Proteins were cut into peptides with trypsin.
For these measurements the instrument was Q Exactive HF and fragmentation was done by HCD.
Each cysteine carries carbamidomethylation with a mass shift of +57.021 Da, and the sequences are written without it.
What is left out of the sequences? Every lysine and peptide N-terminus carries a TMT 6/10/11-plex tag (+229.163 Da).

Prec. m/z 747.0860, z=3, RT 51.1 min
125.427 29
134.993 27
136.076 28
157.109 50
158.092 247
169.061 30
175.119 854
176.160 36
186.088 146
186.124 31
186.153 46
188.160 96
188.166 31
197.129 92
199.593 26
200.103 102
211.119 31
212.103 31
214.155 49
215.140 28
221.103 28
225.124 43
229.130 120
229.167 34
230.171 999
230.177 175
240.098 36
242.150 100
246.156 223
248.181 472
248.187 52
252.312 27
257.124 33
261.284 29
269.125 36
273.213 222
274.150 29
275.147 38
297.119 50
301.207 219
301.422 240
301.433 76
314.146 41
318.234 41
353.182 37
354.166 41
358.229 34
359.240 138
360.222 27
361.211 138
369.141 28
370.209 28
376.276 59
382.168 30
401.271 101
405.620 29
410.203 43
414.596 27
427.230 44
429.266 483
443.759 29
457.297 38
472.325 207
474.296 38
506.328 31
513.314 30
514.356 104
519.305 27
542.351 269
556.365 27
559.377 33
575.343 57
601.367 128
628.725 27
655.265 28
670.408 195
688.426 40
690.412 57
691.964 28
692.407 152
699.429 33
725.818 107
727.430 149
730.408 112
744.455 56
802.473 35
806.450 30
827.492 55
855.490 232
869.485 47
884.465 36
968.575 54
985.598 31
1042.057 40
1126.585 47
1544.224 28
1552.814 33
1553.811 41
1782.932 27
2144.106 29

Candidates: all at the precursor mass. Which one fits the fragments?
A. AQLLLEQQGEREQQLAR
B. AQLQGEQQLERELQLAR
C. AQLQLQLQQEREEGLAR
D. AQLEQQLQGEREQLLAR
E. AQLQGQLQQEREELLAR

It is E, AQLQGQLQQEREELLAR.

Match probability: 0.99
Fragment annotation:
157.109	y1-H2O
158.092	y1-NH3
175.119	y1
186.088	int. QG
214.155	int. QL-CO
229.130	y2-NH3
230.171	intact tag
242.150	int. QL
246.156	y2
257.124	int. QQ
273.213	a1
301.207	b1
314.146	int. QGQ
359.240	y3
370.209	int. QLQ
401.271	a2
427.230	int. QLQG
429.266	b2
443.759	y7^2
472.325	y4
514.356	a3
542.351	b3
601.367	y5
670.408	b4
727.430	b5
730.408	y6
827.492	a6
855.490	b6
869.485	y7-NH3
884.465	b13^2
968.575	b7
1126.585	y9-NH3
1552.814	y13-NH3
1553.811	y13-NH3 iso1